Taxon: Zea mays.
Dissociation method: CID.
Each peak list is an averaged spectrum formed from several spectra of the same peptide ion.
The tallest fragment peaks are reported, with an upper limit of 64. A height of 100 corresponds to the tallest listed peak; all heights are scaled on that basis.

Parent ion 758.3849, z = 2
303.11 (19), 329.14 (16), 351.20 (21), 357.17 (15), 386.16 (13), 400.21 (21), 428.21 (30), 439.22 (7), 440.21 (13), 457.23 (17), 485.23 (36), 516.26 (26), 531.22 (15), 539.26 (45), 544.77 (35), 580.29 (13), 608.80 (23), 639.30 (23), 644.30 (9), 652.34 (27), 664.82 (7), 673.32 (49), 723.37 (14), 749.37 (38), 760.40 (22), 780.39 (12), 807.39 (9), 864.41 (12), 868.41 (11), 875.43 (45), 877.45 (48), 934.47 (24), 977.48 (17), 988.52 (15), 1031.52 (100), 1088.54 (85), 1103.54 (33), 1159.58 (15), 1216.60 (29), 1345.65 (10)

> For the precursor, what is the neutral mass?
1514.755 Da [(m/z − 1.00728) × 2].

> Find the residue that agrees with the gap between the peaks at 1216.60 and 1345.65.
The interval measures 129.05 and matches glutamate (E), residue mass 129.04.

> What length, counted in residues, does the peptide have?
It contains 17 residues.

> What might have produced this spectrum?
AVEGAGPGPGAIGMFGK (near certain, 99%)

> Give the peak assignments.
y3	351.20
b4	357.17
a5	400.21
b5	428.21
y9^2+	439.22
a6	457.23
b6	485.23
y11^2+	516.26
y5	539.26
y12^2+	544.77
y13^2+	580.29
y14^2+	608.80
b8	639.30
y6	652.34
y15-NH3^2+	664.82
y15^2+	673.32
y7	723.37
precursor-H2O^2+	749.37
y8	780.39
b11	864.41
y9	877.45
y10	934.47
b12	977.48
y11	1031.52
y12	1088.54
y13	1159.58
y14	1216.60
y15	1345.65

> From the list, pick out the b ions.
b4, b5, b6, b8, b11 and b12.

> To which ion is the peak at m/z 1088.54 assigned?
The peak at m/z 1088.54 comes from y12, that is, the last 12 residues (GPGPGAIGMFGK), charge 1+.

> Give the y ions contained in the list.
y3, y5, y6, y7, y8, y9, y10, y11, y12, y13, y14 and y15.